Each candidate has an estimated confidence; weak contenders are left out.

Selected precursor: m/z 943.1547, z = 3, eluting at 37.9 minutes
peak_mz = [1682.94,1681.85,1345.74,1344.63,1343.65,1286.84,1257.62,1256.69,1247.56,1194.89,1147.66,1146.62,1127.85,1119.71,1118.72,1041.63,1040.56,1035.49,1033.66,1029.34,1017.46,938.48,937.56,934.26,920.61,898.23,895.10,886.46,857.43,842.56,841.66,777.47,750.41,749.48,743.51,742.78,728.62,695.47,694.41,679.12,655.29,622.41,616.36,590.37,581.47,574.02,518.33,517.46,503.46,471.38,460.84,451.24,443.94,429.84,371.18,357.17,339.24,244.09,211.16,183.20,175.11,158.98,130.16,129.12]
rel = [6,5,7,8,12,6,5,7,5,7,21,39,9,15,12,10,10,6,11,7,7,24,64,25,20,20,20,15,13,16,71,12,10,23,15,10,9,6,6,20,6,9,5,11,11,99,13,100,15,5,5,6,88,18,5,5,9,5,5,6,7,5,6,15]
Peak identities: a1 or y1-H2O = 129.12 | b8^2+ = 443.94 | b9^2+ = 517.46 | b10^2+ = 574.02 | b5 = 581.47 | y5 = 590.37 | b11^2+ = 622.41 | b12^2+ = 679.12 | b13^2+ = 742.78 | b7 = 749.48 | b7 iso1 = 750.41 | b14-H2O^2+ = 777.47 | y15^2+ = 841.66 | b8 = 886.46 | y16^2+ = 898.23 | b9 = 1033.66 | y9 = 1040.56 | a10 = 1118.72 | b20^2+ = 1119.71 | y10 = 1127.85 | b10 = 1146.62 | b10 iso1 = 1147.66 | b22^2+ = 1247.56 | y11 = 1256.69 | y11 iso1 = 1257.62 | y12 = 1343.65 | y12 iso1 = 1344.63 | y15 = 1681.85 | b15-H2O = 1682.94
Assignment: RQQPAPAHFLPIQSESSTFDRVTSK 0.99
Theoretical neutral mass: 2826.4413 Da
Matched intensity: 63%
Backbone bonds with an ion: 13 of 24
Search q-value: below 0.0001
Protein match: Supervillin (Svil, Q8K4L3)
Protein positions: 312-336
Protein's organism: Mus musculus
Observed mass: 2826.442 Da

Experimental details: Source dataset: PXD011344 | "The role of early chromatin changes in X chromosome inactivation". The material is from Mus musculus. The sample: strain: TX1072 female embryonic stem cell line or derived clone; material: embryonic stem cell nuclear extract; extract: anti-FLAG immunoprecipitation, on-bead digest. The enzyme used for digestion was trypsin. The instrument was Orbitrap Fusion, and the fragmentation method was HCD. Fragments were measured at unit resolution, so match them within 0.5 m/z.